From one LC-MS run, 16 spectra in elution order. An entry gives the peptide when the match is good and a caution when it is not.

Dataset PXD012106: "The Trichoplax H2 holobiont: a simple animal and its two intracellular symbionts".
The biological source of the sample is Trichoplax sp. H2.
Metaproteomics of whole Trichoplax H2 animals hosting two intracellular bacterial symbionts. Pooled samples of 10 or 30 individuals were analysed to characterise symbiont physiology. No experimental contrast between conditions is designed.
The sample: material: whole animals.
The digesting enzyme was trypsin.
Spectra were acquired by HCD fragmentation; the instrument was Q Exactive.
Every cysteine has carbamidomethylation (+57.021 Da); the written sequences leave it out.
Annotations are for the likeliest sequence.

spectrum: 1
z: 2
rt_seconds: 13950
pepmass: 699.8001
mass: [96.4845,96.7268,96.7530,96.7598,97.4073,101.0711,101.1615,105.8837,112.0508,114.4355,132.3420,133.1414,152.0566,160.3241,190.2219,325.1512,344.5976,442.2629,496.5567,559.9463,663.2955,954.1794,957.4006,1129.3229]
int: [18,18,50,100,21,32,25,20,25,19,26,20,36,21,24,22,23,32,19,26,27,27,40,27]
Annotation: 663.2955 y5 | 957.4006 y7 | 101.0711 immonium Q
Candidate sequences:
* GGAQQFM(ox)EETER (60%)

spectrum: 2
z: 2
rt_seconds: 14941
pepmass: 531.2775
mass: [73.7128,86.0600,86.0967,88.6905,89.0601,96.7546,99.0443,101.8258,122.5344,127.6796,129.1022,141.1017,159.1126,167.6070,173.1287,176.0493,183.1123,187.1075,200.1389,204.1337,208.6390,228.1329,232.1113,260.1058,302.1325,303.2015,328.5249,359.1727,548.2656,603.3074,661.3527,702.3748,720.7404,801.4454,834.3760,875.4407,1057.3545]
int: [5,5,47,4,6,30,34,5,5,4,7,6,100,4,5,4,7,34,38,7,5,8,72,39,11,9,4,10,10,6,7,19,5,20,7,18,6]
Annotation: 548.2656 y5 | 661.3527 y6 | 875.4407 y8 | 187.1075 b2 | 302.1325 b3 | 129.1022 y1-H2O | 159.1126 a2 | 86.0967 immonium L/I
Candidate sequences:
* SVDVIANSEK (85%)
Looks chimeric with: CVVVGDGAVGK, 2+, precursor 530.78. Ions: 204.1337 y2 | 260.1058 b2 | 303.2015 y3 | 359.1727 b3 | 603.3074 y7 | 702.3748 y8 | 801.4454 y9

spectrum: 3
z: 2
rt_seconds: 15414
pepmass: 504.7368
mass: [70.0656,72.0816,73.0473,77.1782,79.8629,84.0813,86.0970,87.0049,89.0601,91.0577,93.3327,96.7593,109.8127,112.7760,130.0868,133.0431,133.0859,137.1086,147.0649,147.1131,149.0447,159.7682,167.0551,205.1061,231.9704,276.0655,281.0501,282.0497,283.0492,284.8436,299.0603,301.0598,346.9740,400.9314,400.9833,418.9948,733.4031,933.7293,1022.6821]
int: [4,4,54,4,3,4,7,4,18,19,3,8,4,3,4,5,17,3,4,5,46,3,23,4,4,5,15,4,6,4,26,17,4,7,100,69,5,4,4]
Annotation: 147.1131 y1 | 733.4031 y7 | 276.0655 b2 | 130.0868 y1-NH3 | 133.0431 a1 | 84.0813 immonium K-NH3 | 86.0970 immonium L/I
Candidate sequences:
* CDASLDSIK (90%)

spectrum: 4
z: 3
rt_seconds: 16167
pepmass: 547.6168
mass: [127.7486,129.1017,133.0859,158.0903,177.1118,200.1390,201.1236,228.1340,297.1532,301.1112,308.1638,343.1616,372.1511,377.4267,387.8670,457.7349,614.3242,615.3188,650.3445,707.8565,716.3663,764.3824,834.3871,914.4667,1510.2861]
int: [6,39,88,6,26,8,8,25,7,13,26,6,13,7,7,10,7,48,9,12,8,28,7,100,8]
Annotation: 615.3188 y5 | 308.1638 y5++ | 716.3663 y6 | 914.4667 y8 | 457.7349 y8++ | 614.3242 y11++ | 764.3824 y14++ | 228.1340 b2 | 343.1616 b3 | 158.0903 y1-NH3 | 200.1390 a2 | 301.1112 internal-NDA | 372.1511 internal-DANA
Candidate sequences:
* INDANAKPTTPSQQR (99%)

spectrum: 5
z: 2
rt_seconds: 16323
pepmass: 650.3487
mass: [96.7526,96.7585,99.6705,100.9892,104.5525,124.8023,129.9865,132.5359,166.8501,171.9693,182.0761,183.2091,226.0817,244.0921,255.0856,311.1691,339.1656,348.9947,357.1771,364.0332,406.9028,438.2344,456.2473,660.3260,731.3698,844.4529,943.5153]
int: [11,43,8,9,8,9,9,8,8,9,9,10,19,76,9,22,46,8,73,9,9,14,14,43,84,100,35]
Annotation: 660.3260 y7 | 731.3698 y8 | 844.4529 y9 | 943.5153 y10 | 244.0921 b2 | 357.1771 b3 | 456.2473 b4 | 226.0817 b2-H2O | 339.1656 b3-H2O | 438.2344 b4-H2O
Candidate sequences:
* ENLVIAGGSQSPK (90%)

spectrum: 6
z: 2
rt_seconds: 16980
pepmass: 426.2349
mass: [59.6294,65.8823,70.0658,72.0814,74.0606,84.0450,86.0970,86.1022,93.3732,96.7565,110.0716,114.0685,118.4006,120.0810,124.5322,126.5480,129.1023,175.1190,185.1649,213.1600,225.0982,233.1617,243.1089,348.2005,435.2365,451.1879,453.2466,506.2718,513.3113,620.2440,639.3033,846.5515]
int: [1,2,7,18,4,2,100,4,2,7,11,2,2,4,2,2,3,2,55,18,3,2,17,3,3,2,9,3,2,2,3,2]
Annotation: 243.1089 y2 | 453.2466 y4 | 639.3033 y6 | 213.1600 b2 | 225.0982 y2-H2O | 435.2365 y4-H2O | 185.1649 a2 | 348.2005 internal-PLH | 70.0658 immonium P | 72.0814 immonium V | 86.0970 immonium L/I | 110.0716 immonium H
Candidate sequences:
* IVADPLHS (80%)

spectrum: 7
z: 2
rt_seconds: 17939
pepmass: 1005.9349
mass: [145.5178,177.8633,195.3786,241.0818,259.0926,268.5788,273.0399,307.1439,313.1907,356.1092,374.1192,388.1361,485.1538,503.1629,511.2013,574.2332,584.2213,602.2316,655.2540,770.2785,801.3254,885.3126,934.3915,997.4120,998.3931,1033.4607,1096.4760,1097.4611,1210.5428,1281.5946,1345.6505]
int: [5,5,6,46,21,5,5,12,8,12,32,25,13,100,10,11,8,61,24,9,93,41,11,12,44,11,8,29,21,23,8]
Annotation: 1210.5428 y9 | 801.3254 b7 | 997.4120 prec-NH3++
Candidate sequences:
* YKSYDGSEIICCICDK (60%)

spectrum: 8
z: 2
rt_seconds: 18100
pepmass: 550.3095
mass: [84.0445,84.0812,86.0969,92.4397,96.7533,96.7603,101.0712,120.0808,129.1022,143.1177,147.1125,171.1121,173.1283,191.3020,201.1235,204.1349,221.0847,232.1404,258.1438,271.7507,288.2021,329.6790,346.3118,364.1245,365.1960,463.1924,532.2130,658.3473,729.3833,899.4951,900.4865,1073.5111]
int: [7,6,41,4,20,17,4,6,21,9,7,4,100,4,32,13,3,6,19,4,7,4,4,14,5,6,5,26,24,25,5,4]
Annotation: 147.1125 y1 | 204.1349 y2 | 658.3473 y6 | 329.6790 y6++ | 729.3833 y7 | 365.1960 y7++ | 899.4951 y9 | 201.1235 b2 | 258.1438 b3 | 129.1022 y1-H2O | 173.1283 a2 | 143.1177 internal-GI-CO | 171.1121 internal-GI | 84.0812 immonium K-NH3 | 86.0969 immonium L/I
Candidate sequences:
* TVGIAPNKDGK (99%)

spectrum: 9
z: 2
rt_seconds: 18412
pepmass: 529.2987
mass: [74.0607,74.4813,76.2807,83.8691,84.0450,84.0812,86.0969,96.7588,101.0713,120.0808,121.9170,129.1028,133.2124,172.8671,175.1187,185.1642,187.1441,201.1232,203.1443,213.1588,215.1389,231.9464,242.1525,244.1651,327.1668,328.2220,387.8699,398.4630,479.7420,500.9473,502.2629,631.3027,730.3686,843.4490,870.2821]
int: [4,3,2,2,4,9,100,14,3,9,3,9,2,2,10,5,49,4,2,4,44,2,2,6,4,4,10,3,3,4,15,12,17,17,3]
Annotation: 175.1187 y1 | 502.2629 y4 | 631.3027 y5 | 730.3686 y6 | 843.4490 y7 | 215.1389 b2 | 328.2220 b3 | 74.0607 a1 | 187.1441 a2 | 185.1642 internal-LV-CO | 213.1588 internal-LV | 84.0450 immonium E-H2O | 86.0969 immonium L/I
Candidate sequences:
* TLLVEPTER (99%)

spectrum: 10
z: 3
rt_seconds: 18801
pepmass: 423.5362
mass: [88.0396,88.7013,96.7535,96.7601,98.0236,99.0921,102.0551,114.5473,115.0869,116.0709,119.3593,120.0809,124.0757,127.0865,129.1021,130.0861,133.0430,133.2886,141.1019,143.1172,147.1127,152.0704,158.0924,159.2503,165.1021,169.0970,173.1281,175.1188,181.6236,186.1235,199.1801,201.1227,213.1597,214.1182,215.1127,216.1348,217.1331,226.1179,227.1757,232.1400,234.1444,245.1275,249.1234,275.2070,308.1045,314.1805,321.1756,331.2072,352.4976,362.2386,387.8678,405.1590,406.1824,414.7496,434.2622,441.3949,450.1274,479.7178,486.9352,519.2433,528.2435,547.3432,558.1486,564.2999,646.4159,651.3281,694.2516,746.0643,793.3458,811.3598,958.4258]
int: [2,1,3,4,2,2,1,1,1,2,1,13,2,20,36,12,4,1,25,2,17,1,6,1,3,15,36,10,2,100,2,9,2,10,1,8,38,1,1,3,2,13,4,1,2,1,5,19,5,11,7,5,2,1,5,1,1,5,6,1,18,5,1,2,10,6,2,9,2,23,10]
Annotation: 147.1127 y1 | 275.2070 y2 | 362.2386 y3 | 181.6236 y3++ | 564.2999 y5 | 651.3281 y6 | 811.3598 y7 | 406.1824 y7++ | 958.4258 y8 | 479.7178 y8++ | 528.2435 y9++ | 352.4976 y9+++ | 214.1182 b2 | 129.1021 y1-H2O | 130.0861 y1-NH3 | 793.3458 y7-H2O | 519.2433 y9-H2O++ | 186.1235 a2 | 216.1348 internal-SK | 217.1331 internal-PF-CO | 245.1275 internal-PF | 308.1045 internal-FC | 405.1590 internal-PFC | 450.1274 internal-CSSD | 694.2516 internal-PFCSSD | 88.0396 immonium D | 120.0809 immonium F | 133.0430 immonium C(cam)
Candidate sequences:
* NVPFCSSDSKK (99%)
Looks chimeric with: SIVLISSK, 2+, precursor 423.77. Ions: 201.1227 b2 | 234.1444 y2 | 321.1756 y3 | 434.2622 y4 | 547.3432 y5 | 646.4159 y6

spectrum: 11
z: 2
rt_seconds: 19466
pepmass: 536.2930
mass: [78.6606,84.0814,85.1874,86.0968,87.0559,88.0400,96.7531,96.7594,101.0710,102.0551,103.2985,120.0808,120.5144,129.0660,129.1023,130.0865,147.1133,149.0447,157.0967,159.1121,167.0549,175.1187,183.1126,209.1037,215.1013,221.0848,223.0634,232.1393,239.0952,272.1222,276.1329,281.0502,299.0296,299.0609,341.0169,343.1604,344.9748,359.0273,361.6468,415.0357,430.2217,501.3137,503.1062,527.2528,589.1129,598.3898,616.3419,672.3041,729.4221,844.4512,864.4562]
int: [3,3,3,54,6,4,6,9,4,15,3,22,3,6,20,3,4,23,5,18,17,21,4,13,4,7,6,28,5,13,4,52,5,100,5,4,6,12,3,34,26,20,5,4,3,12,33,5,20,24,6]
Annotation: 175.1187 y1 | 501.3137 y4 | 616.3419 y5 | 729.4221 y6 | 844.4512 y7 | 129.0660 b2 | 343.1604 b4 | 101.0710 a2 | 272.1222 internal-GVD | 86.0968 immonium L/I | 87.0559 immonium N | 88.0400 immonium D
Candidate sequences:
* AGVDLDVNLR (99%)

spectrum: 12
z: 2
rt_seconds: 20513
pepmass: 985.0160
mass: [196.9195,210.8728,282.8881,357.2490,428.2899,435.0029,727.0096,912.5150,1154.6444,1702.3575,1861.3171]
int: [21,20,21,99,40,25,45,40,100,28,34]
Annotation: 357.2490 y3 | 428.2899 y4 | 912.5150 y9 | 1154.6444 y11
Candidate sequences:
* LSDQSGNIEINDIAAAPLK (60%)

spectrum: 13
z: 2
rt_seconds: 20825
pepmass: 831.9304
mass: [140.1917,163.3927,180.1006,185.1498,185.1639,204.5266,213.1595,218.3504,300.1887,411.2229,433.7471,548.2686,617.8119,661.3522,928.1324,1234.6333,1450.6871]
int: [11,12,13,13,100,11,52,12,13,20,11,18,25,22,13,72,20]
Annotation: 548.2686 y5 | 661.3522 y6 | 1234.6333 y11 | 617.8119 y11++ | 1450.6871 y13 | 213.1595 b2 | 300.1887 b3 | 411.2229 b4-H2O | 185.1639 a2
Candidate sequences:
* VISEPTEFVLGETNK (90%)

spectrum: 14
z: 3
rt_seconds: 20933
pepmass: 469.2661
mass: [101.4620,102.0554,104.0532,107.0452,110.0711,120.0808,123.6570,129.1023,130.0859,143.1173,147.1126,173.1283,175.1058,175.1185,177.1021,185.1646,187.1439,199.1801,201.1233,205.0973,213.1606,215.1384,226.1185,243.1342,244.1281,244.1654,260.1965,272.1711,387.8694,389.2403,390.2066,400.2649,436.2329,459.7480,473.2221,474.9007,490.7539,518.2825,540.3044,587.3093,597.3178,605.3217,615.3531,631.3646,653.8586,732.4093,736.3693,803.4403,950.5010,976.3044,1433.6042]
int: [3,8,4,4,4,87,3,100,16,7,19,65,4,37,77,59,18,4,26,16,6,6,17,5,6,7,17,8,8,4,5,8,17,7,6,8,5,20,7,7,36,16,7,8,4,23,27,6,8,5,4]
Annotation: 175.1185 y1 | 272.1711 y2 | 400.2649 y3 | 615.3531 y5 | 803.4403 y7 | 950.5010 y8 | 597.3178 y10++ | 653.8586 y11++ | 213.1606 b2 | 185.1646 a2 | 120.0808 immonium F
Candidate sequences:
* VIDKFSTSQKPR (99%)

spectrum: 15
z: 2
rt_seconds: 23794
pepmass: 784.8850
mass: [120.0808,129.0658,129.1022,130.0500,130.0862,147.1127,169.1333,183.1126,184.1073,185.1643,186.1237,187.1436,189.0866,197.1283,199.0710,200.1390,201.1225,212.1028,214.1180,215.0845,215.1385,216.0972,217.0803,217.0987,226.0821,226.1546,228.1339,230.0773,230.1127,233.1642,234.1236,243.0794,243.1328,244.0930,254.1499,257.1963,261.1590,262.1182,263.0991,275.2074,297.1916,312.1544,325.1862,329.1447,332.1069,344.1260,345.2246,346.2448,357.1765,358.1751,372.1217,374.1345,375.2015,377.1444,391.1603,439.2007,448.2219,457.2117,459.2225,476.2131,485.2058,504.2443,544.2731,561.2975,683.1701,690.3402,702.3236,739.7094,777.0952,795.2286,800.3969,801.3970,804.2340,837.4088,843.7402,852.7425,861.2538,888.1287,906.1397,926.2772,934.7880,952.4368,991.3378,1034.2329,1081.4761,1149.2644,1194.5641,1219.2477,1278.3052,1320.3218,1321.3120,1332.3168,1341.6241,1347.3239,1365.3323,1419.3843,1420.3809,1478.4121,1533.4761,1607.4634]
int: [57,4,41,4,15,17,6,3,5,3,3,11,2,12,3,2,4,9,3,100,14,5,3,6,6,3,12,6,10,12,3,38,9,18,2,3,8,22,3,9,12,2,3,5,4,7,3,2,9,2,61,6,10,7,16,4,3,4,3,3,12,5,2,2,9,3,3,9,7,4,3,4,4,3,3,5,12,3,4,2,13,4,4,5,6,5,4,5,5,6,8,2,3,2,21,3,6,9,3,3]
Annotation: 345.2246 y3 | 561.2975 y5 | 690.3402 y6 | 837.4088 y7 | 952.4368 y8 | 1081.4761 y9 | 1194.5641 y10 | 1341.6241 y11 | 228.1339 b2 | 375.2015 b3 | 544.2731 y5-NH3 | 358.1751 b3-NH3 | 200.1390 a2 | 120.0808 immonium F
Candidate sequences:
* LNFLEDFETDIGR (90%)

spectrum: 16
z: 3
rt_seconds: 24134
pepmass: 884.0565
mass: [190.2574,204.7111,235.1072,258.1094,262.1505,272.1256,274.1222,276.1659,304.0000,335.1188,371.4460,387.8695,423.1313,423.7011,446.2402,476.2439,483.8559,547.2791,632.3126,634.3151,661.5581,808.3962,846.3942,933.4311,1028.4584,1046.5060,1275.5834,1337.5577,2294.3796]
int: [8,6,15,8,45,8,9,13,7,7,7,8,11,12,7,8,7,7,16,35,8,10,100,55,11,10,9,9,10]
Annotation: 262.1505 y2 | 476.2439 y4 | 547.2791 y5 | 634.3151 y6 | 846.3942 y8 | 423.7011 y8++ | 933.4311 y9 | 1046.5060 y10 | 423.1313 b3 | 235.1072 a2 | 274.1222 internal-IC
Candidate sequences:
* DFCAEFSTLEICMLSPDSAVDSR (90%)